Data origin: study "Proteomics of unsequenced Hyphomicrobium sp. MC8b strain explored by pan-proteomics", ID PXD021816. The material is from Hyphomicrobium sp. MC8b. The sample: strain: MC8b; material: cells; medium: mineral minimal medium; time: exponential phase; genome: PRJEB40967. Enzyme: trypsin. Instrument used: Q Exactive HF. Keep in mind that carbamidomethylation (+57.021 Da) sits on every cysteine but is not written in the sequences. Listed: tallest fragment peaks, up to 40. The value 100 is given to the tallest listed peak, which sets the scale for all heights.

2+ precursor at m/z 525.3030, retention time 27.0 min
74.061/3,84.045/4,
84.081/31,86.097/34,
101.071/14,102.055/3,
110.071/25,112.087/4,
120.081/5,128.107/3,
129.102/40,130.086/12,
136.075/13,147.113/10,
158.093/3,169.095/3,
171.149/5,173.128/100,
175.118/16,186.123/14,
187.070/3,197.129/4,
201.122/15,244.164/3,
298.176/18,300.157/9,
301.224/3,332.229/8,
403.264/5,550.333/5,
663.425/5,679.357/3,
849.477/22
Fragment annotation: 147.113 y1 +K, 332.229 y3 +GK, 403.264 y4 +A, 550.333 y5 +F, 849.477 y8 +AEV, 201.122 b2 +TV, 129.102 y1-H2O, 130.086 y1-NH3, 74.061 a1, 173.128 a2, 244.164 a3, 186.123 int(GK), 300.157 int(VAE), 84.045 immonium E-H2O, 84.081 immonium K-NH3, 102.055 immonium E, 120.081 immonium F
Proposed peptide: TVAEVFAGKK
Assignment confidence: confident, 99%
Close rivals: none
Calculated monoisotopic mass: 1048.5917 Da; Precursor mass error: -0.2 ppm; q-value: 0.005; Measured neutral mass: 1048.591 Da; Order taken from the database: T1-V2, A3-V5, G8-K9